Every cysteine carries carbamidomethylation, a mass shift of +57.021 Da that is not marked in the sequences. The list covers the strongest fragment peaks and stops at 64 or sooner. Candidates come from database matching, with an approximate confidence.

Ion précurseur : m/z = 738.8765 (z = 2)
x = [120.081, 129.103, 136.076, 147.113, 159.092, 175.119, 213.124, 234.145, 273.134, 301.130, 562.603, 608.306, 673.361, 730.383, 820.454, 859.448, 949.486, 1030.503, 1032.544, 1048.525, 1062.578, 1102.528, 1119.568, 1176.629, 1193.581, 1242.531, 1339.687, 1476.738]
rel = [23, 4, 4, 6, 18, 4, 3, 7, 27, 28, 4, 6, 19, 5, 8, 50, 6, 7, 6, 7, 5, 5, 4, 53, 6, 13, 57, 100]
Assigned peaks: 129.103 = y1-H2O; 136.076 = immonium Y; 147.113 = y1; 273.134 = a2; 301.130 = b2; 608.306 = y5; 820.454 = y7; 949.486 = y8; 1062.578 = y9; 1176.629 = y10; 1339.687 = y11; 1476.738 = prec
Best hit: HYNLELVPNLDK + a sodium ion in place of a proton (+21.982 Da) (site open), probability 90%
Protein match: Aminopeptidase (LOC113501529, A0A7E5WDK4); Residues: 101-112; Organism: Trichoplusia ni; Observed mass: 1475.738 Da

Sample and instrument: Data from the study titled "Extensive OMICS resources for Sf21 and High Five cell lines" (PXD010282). Organisms in this study: Spodoptera frugiperda and Trichoplusia ni. Conditions of this sample: strain: High Five; material: cells; extract: tryptic peptides, high pH reversed-phase prefractionated; method: MaxQuant Andromeda peak list, HCD FTMS. Proteins were subjected to digestion with trypsin. Fragments with a clear isotope pattern were recalculated as singly charged ions.